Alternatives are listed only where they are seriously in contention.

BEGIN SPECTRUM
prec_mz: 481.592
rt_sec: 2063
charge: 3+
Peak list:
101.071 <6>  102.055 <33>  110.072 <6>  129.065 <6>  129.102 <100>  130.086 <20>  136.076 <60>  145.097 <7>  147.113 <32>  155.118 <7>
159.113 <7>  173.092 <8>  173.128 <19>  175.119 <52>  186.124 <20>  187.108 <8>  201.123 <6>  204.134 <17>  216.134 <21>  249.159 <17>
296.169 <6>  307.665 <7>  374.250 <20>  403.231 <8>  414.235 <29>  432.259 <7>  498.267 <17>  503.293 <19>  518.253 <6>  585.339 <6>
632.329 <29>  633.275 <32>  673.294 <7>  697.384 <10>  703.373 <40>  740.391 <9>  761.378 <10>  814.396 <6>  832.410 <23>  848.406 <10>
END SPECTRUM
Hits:
- [+26.0157]-KQQSLEAEEAKR (uncertain)
Observed mass: 1441.754 Da
Marked peaks:
  101.071 imm Q
  102.055 imm E
  155.118 b1
  175.119 y1
  307.665 y5-H2O++
  374.250 y3
  498.267 b4
  503.293 y4
  632.329 y5
  703.373 y6
  740.391 b6
  814.396 y7-H2O
  832.410 y7

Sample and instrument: Taxonomy: Mus musculus. Conditions of this sample: material: whole brain lysate immunoprecipitate; treatment: anti-Gαo IP, GTPγS; dose: 100 µM nucleotide; extract: gel plug in-gel tryptic digest. The protease used was trypsin. Data acquired on Q Exactive Plus.